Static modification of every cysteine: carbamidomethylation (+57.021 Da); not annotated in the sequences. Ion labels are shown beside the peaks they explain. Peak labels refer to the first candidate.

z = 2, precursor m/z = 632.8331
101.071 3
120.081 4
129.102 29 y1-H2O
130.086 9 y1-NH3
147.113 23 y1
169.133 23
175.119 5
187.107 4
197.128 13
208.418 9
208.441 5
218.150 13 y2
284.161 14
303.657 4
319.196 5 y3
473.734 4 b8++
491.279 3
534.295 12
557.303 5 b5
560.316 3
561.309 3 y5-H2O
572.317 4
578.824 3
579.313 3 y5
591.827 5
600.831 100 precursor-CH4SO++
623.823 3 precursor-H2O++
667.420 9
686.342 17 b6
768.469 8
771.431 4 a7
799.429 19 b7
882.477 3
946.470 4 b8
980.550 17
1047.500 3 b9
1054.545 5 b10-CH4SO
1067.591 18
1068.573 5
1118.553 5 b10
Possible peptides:
#1 ATRVEEIM[+15.9949]TAK (confidence 99%)
PTMs: oxidation on M8
Precursor mass error: +1.9 ppm
Intensity explained: 59%
Cleavages seen: 6 of 10
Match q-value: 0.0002

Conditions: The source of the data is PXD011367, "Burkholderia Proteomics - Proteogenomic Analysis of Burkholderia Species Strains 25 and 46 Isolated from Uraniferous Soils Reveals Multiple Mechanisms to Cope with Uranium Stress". Origin (species): Burkholderia sp. H5.7(2011). The sample: strain: SRS-46; genome: SAMN08567954; material: cells; treatment: uranyl nitrate; dose: 1000 µM uranium; time: 1 day; medium: 4 M medium with 0.04% yeast extract. The protein sample was treated with trypsin for digestion. The mass spectrometer was Q Exactive.